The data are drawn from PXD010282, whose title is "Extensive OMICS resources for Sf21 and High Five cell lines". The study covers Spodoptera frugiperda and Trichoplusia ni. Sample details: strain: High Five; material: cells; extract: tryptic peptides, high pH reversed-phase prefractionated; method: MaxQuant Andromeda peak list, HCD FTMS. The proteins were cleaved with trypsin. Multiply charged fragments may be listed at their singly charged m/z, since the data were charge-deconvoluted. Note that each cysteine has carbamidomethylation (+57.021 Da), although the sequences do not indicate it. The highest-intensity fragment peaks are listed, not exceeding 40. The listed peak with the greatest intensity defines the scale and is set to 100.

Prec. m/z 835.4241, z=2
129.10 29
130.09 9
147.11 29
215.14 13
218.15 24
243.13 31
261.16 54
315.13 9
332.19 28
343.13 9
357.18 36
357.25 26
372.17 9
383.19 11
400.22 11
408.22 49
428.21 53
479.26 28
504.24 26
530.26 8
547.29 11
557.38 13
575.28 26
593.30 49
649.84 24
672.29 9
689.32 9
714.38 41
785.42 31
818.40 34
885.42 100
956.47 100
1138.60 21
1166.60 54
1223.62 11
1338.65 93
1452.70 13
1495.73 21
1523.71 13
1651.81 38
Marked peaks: y1+ = 147.11; y2+ = 218.15; y3+ = 332.19; y5+ = 504.24; y7+ = 714.38; y8+ = 785.42; y11++ = 593.30; y12++ = 649.84; b2+ = 243.13; b3+ = 372.17; b7+ = 885.42; b8+ = 956.47; b10+ = 1166.60; b11+ = 1223.62; b12+ = 1338.65; b13+ = 1452.70; b14+ = 1523.71; y1-H2O+ = 129.10; y1-NH3+ = 130.09; b10-NH3++ = 575.28; a2+ = 215.14; a14+ = 1495.73; int. PLGD = 383.19
Top candidate: IEEIREDAPLGDNAK
Estimated probability: 99%
Modifications: none
Molecular formula: C70H116N20O27
Calculated monoisotopic mass: 1668.8319 Da
Explained intensity: 65%
Cleavages seen: 10 of 14
Order not shown by the fragments: I1-E2, R5-D7, P9-L10